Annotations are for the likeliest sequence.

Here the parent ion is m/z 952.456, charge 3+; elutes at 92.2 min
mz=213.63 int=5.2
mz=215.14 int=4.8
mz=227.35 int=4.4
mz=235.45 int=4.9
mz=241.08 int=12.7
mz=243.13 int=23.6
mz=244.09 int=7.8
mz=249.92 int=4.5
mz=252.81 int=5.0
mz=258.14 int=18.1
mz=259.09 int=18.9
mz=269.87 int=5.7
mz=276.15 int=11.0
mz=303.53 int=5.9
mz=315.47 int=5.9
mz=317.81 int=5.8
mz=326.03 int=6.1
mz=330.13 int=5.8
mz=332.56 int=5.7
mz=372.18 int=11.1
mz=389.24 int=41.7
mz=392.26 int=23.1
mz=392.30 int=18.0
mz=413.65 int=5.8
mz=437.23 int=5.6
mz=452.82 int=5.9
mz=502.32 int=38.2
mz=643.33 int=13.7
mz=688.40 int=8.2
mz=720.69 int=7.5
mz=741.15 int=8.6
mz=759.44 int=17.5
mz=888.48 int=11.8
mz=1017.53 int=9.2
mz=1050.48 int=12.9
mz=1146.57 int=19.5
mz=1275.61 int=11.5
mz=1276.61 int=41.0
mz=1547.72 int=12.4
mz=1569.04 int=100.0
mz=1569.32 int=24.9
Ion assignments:
| m/z | ion |
|---|---|
| 276.15 | y2 |
| 389.24 | y3 |
| 502.32 | y4 |
| 688.40 | y5 |
| 759.44 | y6 |
| 888.48 | y7 |
| 1017.53 | y8 |
| 1146.57 | y9 |
| 1275.61 | y10 |
| 243.13 | b2 |
| 372.18 | b3 |
| 643.33 | b6 |
| 258.14 | y2-H2O |
| 215.14 | a2 |
| 330.13 | EEA internal |
Hits: {"LEESLAYQDFIDGVEEEEAWILEK": "99%"}
Calculated monoisotopic mass: 2854.3437 Da | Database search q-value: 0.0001 | Protein match: Spectrin alpha chain (A0A5K4F8H0) | Residues: 1813-1836 | Protein's organism: Schistosoma mansoni | Residues the ladder does not order: L1-E2, S4-A6, Y7-V14, E23-K24

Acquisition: Species sampled: Schistosoma mansoni. The sample: material: esophageal fragment; time: adult, 45 days after mouse infection. Digestion of the proteins employed trypsin.